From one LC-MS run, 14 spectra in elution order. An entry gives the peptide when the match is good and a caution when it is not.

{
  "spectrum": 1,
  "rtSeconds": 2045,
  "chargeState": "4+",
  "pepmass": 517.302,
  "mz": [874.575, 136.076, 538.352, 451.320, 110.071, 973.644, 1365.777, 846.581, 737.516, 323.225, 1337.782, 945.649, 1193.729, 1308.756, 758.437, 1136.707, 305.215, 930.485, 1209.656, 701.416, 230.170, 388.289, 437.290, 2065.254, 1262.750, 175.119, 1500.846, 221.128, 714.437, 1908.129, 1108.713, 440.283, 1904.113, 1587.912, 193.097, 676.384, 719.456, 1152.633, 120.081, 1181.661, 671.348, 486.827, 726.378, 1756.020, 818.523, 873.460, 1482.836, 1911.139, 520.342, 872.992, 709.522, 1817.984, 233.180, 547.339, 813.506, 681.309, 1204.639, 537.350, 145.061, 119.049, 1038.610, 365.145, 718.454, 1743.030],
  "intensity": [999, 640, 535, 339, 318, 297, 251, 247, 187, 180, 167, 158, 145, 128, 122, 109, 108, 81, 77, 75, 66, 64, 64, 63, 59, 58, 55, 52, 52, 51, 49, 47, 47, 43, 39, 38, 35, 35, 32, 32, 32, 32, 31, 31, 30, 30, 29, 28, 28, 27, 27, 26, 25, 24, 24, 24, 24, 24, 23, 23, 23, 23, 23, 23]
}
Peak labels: 451.32 = y1 +K[TMTpro]; 538.35 = y2 +S; 701.42 = y3 +Y; 758.44 = y4 +G; 873.46 = y5 +N[Deamidated]; 930.49 = y6 +G; 737.52 = b1 +[TMTpro]-K[TMTpro]; 874.58 = b2 +H; 973.64 = b3 +V; 1136.71 = b4 +Y; 1193.73 = b5 +G; 1308.76 = b6 +N[Deamidated]; 1365.78 = b7 +G; 520.34 = y2-H2O; 709.52 = a1; 846.58 = a2; 945.65 = a3; 1108.71 = a4; 1337.78 = a7; 110.07 = H immonium; 136.08 = Y immonium; 305.22 = cleaved tag
Match: [TMTpro]-K[TMTpro]HVYGN[Deamidated]GYSK[TMTpro] (99%)
Theoretical neutral mass: 2065.1778 Da | Share of listed intensity explained: 74% | Backbone bonds with an ion: 9 of 9 | Order not fixed by the main ion series: none

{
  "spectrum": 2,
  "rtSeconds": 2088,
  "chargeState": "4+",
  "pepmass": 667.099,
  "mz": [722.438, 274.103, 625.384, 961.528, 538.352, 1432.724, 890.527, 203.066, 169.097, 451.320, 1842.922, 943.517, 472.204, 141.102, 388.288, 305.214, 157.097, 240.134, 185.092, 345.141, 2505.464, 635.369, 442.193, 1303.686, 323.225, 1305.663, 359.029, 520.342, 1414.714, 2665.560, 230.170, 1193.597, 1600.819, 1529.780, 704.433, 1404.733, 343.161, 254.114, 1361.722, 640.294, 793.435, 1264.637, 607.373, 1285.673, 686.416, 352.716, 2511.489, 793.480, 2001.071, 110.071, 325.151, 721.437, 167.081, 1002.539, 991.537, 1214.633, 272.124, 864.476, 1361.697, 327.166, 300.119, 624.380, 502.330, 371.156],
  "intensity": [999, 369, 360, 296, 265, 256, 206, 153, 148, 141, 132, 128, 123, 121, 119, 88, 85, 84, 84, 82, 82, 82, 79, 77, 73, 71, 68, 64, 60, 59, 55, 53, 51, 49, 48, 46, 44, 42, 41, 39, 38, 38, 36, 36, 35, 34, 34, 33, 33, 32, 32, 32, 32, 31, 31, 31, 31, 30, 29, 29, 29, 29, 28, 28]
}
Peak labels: no assignments
Match: no reliable match

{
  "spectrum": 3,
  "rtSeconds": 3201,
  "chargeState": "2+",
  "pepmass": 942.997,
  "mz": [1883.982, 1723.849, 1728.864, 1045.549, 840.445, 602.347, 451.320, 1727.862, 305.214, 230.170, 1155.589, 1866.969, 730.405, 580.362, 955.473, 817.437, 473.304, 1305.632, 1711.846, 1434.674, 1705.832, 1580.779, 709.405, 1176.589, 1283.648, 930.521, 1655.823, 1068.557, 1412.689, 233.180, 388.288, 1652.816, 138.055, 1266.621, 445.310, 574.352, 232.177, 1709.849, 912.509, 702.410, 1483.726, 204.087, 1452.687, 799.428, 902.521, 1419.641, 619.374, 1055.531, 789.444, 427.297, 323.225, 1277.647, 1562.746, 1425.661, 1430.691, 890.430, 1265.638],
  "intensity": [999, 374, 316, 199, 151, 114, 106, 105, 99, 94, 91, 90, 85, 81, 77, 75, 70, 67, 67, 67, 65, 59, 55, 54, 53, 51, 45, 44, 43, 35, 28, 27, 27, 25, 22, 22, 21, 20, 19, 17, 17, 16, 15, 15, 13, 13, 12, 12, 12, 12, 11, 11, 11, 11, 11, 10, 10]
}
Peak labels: 451.32 = y1 +K[TMTpro]; 580.36 = y2 +E; 709.41 = y3 +E; 840.45 = y4 +M; 955.47 = y5 +D; 1068.56 = y6 +L; 1155.59 = y7 +S; 1283.65 = y8 +Q; 1412.69 = y9 +E; 1483.73 = y10 +A; 473.30 = b2 +[TMTpro]-PA; 602.35 = b3 +E; 730.41 = b4 +Q; 817.44 = b5 +S; 930.52 = b6 +L; 1045.55 = b7 +D; 1176.59 = b8 +M; 1305.63 = b9 +E; 1434.67 = b10 +E; 1265.64 = y8-H2O; 1266.62 = y8-NH3; 799.43 = b5-H2O; 912.51 = b6-H2O; 445.31 = a2; 574.35 = a3; 702.41 = a4; 789.44 = a5; 902.52 = a6; 305.21 = cleaved tag
Match: [TMTpro]-PAEQSLDMEEK[TMTpro] (99%)
Theoretical neutral mass: 1883.9796 Da | Share of listed intensity explained: 41% | Backbone bonds with an ion: 10 of 10 | Order not fixed by the main ion series: none

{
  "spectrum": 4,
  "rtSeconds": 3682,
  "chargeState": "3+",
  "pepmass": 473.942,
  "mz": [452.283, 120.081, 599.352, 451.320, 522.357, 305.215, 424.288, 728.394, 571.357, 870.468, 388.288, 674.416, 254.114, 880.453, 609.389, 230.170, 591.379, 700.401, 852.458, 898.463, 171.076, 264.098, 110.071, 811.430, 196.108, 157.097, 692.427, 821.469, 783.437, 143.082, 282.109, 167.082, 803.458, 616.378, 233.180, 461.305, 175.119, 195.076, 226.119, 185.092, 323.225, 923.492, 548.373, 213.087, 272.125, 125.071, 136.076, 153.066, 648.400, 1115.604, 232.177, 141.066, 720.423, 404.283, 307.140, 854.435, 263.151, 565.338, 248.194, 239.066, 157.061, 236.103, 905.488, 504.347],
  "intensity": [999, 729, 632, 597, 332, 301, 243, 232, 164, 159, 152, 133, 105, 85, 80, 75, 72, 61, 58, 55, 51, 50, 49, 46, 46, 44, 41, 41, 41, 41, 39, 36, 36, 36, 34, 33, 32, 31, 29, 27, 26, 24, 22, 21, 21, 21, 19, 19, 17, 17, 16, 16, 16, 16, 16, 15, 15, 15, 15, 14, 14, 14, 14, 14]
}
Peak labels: 451.32 = y1 +K[TMTpro]; 522.36 = y2 +A; 609.39 = y3 +S; 692.43 = y4 +T[Dehydrated]; 821.47 = y5 +E; 452.28 = b1 +[TMTpro]-F; 599.35 = b2 +F; 728.39 = b3 +E; 811.43 = b4 +T[Dehydrated]; 898.46 = b5 +S; 504.35 = y2-H2O; 591.38 = y3-H2O; 674.42 = y4-H2O; 803.46 = y5-H2O; 880.45 = b5-H2O; 424.29 = a1; 571.36 = a2; 700.40 = a3; 783.44 = a4; 870.47 = a5; 143.08 = internal T[Dehydrated]S-CO; 153.07 = internal T[Dehydrated]S-H2O; 171.08 = internal T[Dehydrated]S; 185.09 = internal ET[Dehydrated]-CO; 195.08 = internal ET[Dehydrated]-H2O; 213.09 = internal ET[Dehydrated]; 120.08 = F immonium; 305.22 = cleaved tag
Match: [TMTpro]-FFET[Dehydrated]SAK[TMTpro] (85%)
Theoretical neutral mass: 1418.8055 Da | Share of listed intensity explained: 82% | Backbone bonds with an ion: 6 of 6 | Order not fixed by the main ion series: none

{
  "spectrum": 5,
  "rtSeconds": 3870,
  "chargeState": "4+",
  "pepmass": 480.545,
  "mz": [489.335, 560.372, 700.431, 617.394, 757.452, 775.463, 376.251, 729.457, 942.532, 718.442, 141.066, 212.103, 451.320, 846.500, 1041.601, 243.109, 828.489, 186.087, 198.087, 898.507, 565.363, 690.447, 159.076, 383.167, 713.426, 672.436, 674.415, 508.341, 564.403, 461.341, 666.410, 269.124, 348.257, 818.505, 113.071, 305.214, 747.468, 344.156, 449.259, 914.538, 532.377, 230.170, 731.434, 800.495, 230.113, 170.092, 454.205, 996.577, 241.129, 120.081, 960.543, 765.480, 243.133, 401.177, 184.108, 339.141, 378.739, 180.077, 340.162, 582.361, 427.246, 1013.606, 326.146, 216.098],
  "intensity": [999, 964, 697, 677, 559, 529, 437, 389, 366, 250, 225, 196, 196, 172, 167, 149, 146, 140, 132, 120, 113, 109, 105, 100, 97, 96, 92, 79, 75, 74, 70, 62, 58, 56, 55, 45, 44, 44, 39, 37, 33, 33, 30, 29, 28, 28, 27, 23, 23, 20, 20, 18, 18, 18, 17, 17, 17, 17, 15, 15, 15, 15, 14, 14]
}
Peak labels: no assignments
Match: none found

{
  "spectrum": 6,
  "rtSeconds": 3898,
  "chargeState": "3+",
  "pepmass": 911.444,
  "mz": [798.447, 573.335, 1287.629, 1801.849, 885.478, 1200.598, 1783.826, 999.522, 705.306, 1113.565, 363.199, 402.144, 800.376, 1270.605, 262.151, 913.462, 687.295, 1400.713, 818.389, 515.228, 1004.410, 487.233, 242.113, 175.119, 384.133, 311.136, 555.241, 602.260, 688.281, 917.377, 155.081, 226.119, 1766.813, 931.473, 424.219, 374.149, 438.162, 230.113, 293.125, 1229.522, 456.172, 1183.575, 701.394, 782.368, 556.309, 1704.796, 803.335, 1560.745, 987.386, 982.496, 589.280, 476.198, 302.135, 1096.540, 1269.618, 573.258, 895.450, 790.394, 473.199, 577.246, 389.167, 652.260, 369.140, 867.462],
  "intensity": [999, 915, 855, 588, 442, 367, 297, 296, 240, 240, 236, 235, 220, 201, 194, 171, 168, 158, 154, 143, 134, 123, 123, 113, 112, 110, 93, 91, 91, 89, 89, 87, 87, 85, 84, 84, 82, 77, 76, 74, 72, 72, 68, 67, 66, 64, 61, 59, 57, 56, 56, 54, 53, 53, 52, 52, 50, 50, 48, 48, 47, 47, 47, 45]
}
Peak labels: 175.12 = y1 +R; 262.15 = y2 +S; 363.20 = y3 +T; 573.34 = y5 +PL; 701.39 = y6 +Q; 798.45 = y7 +P; 885.48 = y8 +S; 999.52 = y9 +N; 1113.57 = y10 +N; 1200.60 = y11 +S; 1287.63 = y12 +S; 1400.71 = y13 +I; 1560.75 = y14 +C[Carbamidomethyl]; 1704.80 = y16 +GS; 1801.85 = y17 +P; 230.11 = b2 +QT; 705.31 = b7; 818.39 = b8 +I; 931.47 = b9 +I; 556.31 = y5-NH3; 867.46 = y8-H2O; 982.50 = y9-NH3; 1096.54 = y10-NH3; 1183.58 = y11-NH3; 1269.62 = y12-H2O; 1270.61 = y12-NH3; 1783.83 = y17-H2O; 473.20 = b5-H2O; 687.30 = b7-H2O; 688.28 = b7-NH3; 800.38 = b8-H2O; 913.46 = b9-H2O; 790.39 = a8; 155.08 = internal PG; 226.12 = internal PQ; 242.11 = internal PGS; 302.14 = internal SVD; 389.17 = internal SSVD; 402.14 = internal PGSC[Carbamidomethyl]; 515.23 = internal PGSC[Carbamidomethyl]I; 602.26 = internal PGSC[Carbamidomethyl]IS
Match: QTSSSVDIIPGSC[Carbamidomethyl]ISSNNSPQPLTSR (99%)
Theoretical neutral mass: 2731.3083 Da | Share of listed intensity explained: 83% | Backbone bonds with an ion: 18 of 25 | Order not fixed by the main ion series: Q1-T2, S3-D7, G11-S12, P22-L23

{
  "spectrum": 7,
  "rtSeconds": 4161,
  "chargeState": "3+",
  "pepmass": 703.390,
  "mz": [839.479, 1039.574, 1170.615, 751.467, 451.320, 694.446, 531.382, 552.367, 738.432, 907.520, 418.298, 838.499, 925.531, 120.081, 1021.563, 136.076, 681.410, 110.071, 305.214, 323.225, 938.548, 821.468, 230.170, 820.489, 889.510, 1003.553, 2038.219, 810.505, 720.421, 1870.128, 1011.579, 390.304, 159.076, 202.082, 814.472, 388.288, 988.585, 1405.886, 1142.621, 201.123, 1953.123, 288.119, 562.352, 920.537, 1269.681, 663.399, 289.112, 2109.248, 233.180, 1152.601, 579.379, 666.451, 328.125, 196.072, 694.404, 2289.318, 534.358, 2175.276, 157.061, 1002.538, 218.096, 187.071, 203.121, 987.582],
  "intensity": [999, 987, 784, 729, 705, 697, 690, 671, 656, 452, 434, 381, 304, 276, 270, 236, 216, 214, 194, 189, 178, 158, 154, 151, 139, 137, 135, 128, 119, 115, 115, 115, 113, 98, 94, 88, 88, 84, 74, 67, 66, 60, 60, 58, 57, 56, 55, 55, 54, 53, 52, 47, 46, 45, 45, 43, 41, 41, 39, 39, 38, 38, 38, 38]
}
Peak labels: 451.32 = y1 +K[TMTpro]; 552.37 = y2 +T; 681.41 = y3 +E; 738.43 = y4 +G; 839.48 = y5 +T; 938.55 = y6 +V; 418.30 = b1 +[TMTpro]-I; 531.38 = b2 +L; 694.45 = b3 +Y; 751.47 = b4 +G; 838.50 = b5 +S; 925.53 = b6 +S; 1039.57 = b7 +N; 1170.62 = b8 +M; 1269.68 = b9 +V; 534.36 = y2-H2O; 663.40 = y3-H2O; 720.42 = y4-H2O; 821.47 = y5-H2O; 920.54 = y6-H2O; 820.49 = b5-H2O; 907.52 = b6-H2O; 1021.56 = b7-H2O; 1152.60 = b8-H2O; 390.30 = a1; 666.45 = a3; 810.51 = a5; 1011.58 = a7; 1142.62 = a8; 159.08 = internal TG; 187.07 = internal GE; 201.12 = internal VT; 202.08 = internal SN; 288.12 = internal TGE; 289.11 = internal SSN; 136.08 = Y immonium; 305.21 = cleaved tag
Match: [TMTpro]-ILYGSSNMVTGETK[TMTpro] (99%)
Theoretical neutral mass: 2107.1480 Da | Share of listed intensity explained: 82% | Backbone bonds with an ion: 13 of 13 | Order not fixed by the main ion series: none

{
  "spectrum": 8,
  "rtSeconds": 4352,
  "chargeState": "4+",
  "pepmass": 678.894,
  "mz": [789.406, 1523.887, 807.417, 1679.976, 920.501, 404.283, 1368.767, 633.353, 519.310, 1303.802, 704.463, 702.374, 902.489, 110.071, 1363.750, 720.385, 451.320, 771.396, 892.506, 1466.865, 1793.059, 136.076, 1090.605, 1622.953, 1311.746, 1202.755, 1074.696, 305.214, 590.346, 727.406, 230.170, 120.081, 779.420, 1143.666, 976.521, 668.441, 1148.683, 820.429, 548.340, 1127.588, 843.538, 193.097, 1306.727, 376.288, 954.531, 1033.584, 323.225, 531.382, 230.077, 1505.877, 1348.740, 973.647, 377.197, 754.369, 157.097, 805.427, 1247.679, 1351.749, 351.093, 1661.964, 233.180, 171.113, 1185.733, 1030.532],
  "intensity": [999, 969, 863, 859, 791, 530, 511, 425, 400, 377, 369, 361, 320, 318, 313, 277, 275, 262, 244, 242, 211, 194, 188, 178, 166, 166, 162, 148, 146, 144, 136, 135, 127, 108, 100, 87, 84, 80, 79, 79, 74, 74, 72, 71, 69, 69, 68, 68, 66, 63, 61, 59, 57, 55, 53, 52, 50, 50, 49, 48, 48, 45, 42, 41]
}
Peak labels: 451.32 = y1 +K[TMTpro]; 704.46 = y4 +PGV; 973.65 = y6 +LR; 1074.70 = y7 +T; 1202.76 = y8 +Q; 1303.80 = y9 +T; 1466.87 = y10 +Y; 1523.89 = y11 +G; 1622.95 = y12 +V; 1679.98 = y13 +G; 1793.06 = y14 +I; 404.28 = b1 +[TMTpro]-V; 519.31 = b2 +N[Deamidated]; 633.35 = b3 +N; 720.39 = b4 +S; 807.42 = b5 +S; 920.50 = b6 +L; 1033.58 = b7 +I; 1090.61 = b8 +G; 843.54 = y5-NH3; 1185.73 = y8-NH3; 1505.88 = y11-H2O; 1661.96 = y13-H2O; 702.37 = b4-H2O; 789.41 = b5-H2O; 902.49 = b6-H2O; 376.29 = a1; 779.42 = a5; 892.51 = a6; 157.10 = internal GV; 171.11 = internal IG; 230.08 = internal N[Deamidated]N; 136.08 = Y immonium; 305.21 = cleaved tag
Match: [TMTpro]-VN[Deamidated]NSSLIGVGYTQTLRPGVK[TMTpro] (95%)
Theoretical neutral mass: 2711.5467 Da | Share of listed intensity explained: 74% | Backbone bonds with an ion: 16 of 19 | Order not fixed by the main ion series: L15-R16, P17-V19

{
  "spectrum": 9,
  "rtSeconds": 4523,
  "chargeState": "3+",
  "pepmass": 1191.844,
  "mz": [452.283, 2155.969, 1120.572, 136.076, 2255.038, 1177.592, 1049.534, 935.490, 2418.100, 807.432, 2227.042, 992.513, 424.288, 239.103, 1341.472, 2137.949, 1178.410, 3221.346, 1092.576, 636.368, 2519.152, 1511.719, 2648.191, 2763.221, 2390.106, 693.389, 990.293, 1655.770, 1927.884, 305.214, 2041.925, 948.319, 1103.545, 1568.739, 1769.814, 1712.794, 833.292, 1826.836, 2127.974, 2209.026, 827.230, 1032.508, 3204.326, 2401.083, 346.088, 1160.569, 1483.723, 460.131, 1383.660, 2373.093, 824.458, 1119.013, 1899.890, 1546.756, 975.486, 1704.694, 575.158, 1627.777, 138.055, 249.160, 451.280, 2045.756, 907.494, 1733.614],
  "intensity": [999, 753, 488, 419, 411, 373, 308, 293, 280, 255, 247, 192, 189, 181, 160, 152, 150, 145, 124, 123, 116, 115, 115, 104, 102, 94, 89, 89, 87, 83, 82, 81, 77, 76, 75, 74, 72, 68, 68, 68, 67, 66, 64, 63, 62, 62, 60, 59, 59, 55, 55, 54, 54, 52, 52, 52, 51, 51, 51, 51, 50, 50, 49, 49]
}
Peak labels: no assignments
Match: not identified

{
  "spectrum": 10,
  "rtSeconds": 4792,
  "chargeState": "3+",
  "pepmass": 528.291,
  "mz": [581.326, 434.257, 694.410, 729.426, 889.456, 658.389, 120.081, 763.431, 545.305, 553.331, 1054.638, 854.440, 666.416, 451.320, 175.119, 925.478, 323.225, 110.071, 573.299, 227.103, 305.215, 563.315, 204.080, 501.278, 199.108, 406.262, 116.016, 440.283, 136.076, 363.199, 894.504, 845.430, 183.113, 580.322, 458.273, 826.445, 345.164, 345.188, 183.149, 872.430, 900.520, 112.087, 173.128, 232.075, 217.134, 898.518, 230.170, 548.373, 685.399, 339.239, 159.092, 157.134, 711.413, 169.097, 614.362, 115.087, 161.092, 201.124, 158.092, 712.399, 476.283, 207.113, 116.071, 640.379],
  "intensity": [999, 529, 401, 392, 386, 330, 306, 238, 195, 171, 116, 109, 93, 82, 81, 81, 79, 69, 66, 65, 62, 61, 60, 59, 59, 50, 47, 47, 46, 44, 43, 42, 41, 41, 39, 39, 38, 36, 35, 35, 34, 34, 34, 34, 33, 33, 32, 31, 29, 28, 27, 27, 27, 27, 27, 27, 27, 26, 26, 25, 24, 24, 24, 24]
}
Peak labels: 175.12 = y1 +R; 363.20 = y3 +TS; 476.28 = y4 +I; 545.31 = y5 +S[Dehydrated]; 658.39 = y6 +L; 729.43 = y7 +A; 889.46 = y8 +C[Carbamidomethyl]; 434.26 = b1 +[TMTpro]-E; 581.33 = b2 +F; 694.41 = b3 +I; 854.44 = b4 +C[Carbamidomethyl]; 925.48 = b5 +A; 158.09 = y1-NH3; 345.19 = y3-H2O; 458.27 = y4-H2O; 640.38 = y6-H2O; 711.41 = y7-H2O; 712.40 = y7-NH3; 872.43 = y8-NH3; 563.32 = b2-H2O; 406.26 = a1; 553.33 = a2; 666.42 = a3; 826.45 = a4; 183.11 = internal LS[Dehydrated]; 204.08 = internal C[Carbamidomethyl]A-CO; 232.08 = internal C[Carbamidomethyl]A; 112.09 = R-NH3 immonium; 120.08 = F immonium; 305.22 = cleaved tag
Match: [TMTpro]-EFIC[Carbamidomethyl]ALS[Dehydrated]ITSR (85%)
Theoretical neutral mass: 1581.8510 Da | Share of listed intensity explained: 74% | Backbone bonds with an ion: 9 of 10 | Order not fixed by the main ion series: T9-S10

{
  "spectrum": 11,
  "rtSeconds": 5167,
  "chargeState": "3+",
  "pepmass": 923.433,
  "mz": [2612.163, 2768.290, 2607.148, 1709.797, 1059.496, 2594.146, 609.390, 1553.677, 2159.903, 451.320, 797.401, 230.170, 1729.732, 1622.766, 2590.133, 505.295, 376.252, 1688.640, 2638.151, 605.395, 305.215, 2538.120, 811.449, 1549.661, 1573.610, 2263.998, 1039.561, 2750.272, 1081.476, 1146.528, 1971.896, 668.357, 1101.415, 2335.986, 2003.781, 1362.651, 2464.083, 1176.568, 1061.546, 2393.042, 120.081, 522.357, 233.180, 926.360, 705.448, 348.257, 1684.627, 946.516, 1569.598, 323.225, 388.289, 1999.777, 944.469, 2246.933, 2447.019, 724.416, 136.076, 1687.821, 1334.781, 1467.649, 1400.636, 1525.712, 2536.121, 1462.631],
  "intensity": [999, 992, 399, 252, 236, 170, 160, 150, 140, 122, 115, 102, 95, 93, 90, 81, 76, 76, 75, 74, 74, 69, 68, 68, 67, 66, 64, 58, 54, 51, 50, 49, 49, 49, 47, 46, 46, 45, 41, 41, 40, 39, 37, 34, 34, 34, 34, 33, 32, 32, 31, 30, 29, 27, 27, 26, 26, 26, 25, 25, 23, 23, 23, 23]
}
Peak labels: 451.32 = y1 +K[TMTpro]; 522.36 = y2 +A; 609.39 = y3 +S; 724.42 = y4 +D; 811.45 = y5 +S; 1039.56 = y7 +DI; 1176.57 = y8 +D[Cation:Na]; 1362.65 = y9 +W; 1525.71 = y10 +Y; 1622.77 = y11 +P; 1709.80 = y12 +S; 1971.90 = y14 +FD; 2264.00 = y16 +YE; 2393.04 = y17 +E; 376.25 = b1 +[TMTpro]-A; 505.30 = b2 +E; 668.36 = b3 +Y; 797.40 = b4 +E; 944.47 = b5 +F; 1059.50 = b6 +D; 1146.53 = b7 +S; 1729.73 = b11; 2159.90 = b15; 2246.93 = b16 +S; 348.26 = a1; 2768.29 = parent; 120.08 = F immonium; 136.08 = Y immonium; 305.22 = cleaved tag
Match: [TMTpro]-AEYEFDSPYWDDISDSAK[TMTpro] with a sodium ion in place of a proton (+21.982 Da) (unlocalised) (90%)

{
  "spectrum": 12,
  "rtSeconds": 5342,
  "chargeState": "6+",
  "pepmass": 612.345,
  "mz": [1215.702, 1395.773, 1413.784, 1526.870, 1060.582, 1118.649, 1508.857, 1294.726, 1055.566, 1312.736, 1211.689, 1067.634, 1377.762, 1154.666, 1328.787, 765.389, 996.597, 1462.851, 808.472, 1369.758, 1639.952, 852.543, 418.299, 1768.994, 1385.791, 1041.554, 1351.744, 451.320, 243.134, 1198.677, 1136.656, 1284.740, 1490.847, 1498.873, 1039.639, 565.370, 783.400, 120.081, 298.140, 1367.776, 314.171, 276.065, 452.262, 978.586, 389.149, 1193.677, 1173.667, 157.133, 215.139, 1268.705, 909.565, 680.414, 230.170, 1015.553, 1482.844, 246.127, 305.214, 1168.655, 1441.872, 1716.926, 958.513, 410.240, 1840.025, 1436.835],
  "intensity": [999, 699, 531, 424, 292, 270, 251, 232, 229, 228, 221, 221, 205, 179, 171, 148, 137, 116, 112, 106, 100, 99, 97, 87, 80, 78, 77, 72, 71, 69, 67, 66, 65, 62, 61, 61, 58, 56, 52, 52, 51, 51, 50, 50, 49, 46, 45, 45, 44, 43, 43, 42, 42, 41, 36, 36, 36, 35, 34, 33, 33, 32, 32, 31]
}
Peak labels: 451.32 = y1 +K[TMTpro]; 1118.65 = y7; 1215.70 = y8 +P; 1328.79 = y9 +L; 1441.87 = y10 +I; 1716.93 = y12 +DC[Carbamidomethyl]; 1015.55 = y15 2+ +EAL; 852.54 = b2 +[TMTpro]-K[TMTpro]D; 909.57 = b3 +G; 996.60 = b4 +S; 1067.63 = b5 +A; 1154.67 = b6 +S; 1211.69 = b7 +G; 1312.74 = b8 +T; 1413.78 = b9 +T; 1526.87 = b10 +L; 1639.95 = b11 +L; 1768.99 = b12 +E; 1840.03 = b13 +A; 452.26 = y5-NH3 2+; 1198.68 = y8-NH3; 978.59 = b4-H2O; 1136.66 = b6-H2O; 1193.68 = b7-H2O; 1294.73 = b8-H2O; 1395.77 = b9-H2O; 1508.86 = b10-H2O; 1039.64 = a5; 1284.74 = a8; 1385.79 = a9; 1498.87 = a10; 215.14 = internal TL; 243.13 = internal LE; 276.07 = internal DC[Carbamidomethyl]; 314.17 = internal LEA; 389.15 = internal LDC[Carbamidomethyl]; 305.21 = cleaved tag
Match: [TMTpro]-K[TMTpro]DGSASGTTLLEALDC[Carbamidomethyl]ILPPTRPTDK[TMTpro] (99%)
Theoretical neutral mass: 3668.0276 Da | Share of listed intensity explained: 73% | Backbone bonds with an ion: 18 of 25 | Order not fixed by the main ion series: K1-D2, D15-C16, P20-D25

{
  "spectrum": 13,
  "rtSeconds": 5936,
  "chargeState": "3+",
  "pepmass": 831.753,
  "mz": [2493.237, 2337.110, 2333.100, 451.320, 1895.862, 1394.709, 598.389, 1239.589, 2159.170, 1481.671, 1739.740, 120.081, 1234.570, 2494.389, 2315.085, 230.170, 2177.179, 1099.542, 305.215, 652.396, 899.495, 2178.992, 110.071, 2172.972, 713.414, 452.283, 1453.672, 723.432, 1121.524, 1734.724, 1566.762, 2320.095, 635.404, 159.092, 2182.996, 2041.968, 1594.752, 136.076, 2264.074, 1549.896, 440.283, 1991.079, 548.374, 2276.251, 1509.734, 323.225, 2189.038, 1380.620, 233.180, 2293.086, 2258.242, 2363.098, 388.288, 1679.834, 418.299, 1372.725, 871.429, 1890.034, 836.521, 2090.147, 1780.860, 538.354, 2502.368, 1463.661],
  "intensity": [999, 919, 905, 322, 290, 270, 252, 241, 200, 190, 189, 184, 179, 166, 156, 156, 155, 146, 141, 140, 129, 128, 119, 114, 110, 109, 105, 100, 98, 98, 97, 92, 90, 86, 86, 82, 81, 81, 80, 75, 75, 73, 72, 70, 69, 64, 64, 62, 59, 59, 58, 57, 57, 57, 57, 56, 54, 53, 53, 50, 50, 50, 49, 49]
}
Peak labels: 451.32 = y1 +K[TMTpro]; 598.39 = y2 +F; 713.41 = y3 +D; 899.50 = y4 +W; 1372.73 = y9; 1509.73 = y10 +D[Cation:Na]; 1679.83 = y12 +GI; 2041.97 = y15 +C[Carbamidomethyl]TT; 452.28 = b1 +[TMTpro]-F; 871.43 = b5; 1121.52 = b7 +ID[Cation:Na]; 1380.62 = b10 +GAM; 1481.67 = b11 +T; 1594.75 = b12 +I; 1895.86 = b14 +WD; 1463.66 = b11-H2O; 1453.67 = a11; 1566.76 = a12; 2493.24 = parent; 120.08 = F immonium; 159.09 = W immonium; 305.22 = cleaved tag
Match: [TMTpro]-FC[Carbamidomethyl]TTGIDGAMTIWDFK[TMTpro] + a sodium ion in place of a proton (+21.982 Da) (site open) (90%)

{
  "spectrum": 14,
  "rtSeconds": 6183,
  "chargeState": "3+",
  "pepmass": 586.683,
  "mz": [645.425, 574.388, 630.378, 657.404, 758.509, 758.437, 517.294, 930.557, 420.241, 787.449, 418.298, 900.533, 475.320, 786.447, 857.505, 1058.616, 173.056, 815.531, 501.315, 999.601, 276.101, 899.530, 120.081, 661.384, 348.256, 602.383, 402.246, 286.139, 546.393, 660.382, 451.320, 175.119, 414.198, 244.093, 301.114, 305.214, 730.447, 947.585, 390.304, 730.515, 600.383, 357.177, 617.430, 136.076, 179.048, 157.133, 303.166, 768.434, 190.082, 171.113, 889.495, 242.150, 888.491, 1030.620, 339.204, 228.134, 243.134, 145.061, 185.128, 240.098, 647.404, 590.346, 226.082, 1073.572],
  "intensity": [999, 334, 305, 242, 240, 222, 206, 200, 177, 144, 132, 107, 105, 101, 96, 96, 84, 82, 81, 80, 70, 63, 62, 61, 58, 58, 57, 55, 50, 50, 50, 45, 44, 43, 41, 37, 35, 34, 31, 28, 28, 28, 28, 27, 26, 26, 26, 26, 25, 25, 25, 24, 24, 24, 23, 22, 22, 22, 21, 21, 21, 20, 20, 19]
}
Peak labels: 175.12 = y1 +R; 402.25 = y4 +GAV; 501.32 = y5 +V; 600.38 = y6 +V; 657.40 = y7 +G; 786.45 = y8 +E; 899.53 = y9 +L; 420.24 = b1 +[TMTpro]-D; 517.29 = b2 +P; 630.38 = b3 +L; 758.44 = b4 +Q; 857.51 = b5 +V; 768.43 = y8-H2O; 660.38 = y13-NH3 2+; 602.38 = a3; 730.45 = a4; 228.13 = internal VGA; 286.14 = internal EGV; 339.20 = internal PLQ; 305.21 = cleaved tag; 787.45 = y8 13C; 900.53 = y9 13C
Match: [TMTpro]-DPLQVLEGVVGAVR at M+2 (99%)
Theoretical neutral mass: 1755.0215 Da | Share of listed intensity explained: 39% | Backbone bonds with an ion: 11 of 13 | Order not fixed by the main ion series: G11-V13

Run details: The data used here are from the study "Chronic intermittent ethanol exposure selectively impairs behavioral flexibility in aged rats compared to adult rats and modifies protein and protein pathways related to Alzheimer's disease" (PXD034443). Species of origin: Rattus norvegicus. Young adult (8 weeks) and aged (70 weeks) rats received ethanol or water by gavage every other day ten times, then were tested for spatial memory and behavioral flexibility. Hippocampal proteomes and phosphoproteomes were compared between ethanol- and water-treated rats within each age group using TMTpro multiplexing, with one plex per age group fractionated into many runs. Recorded for this sample: material: hippocampus; time: young adult (8 weeks old at start); tmt mix: ethanol gavage and water gavage rats; fraction: 13. The sample was digested using trypsin. Which instrument? Q Exactive HF.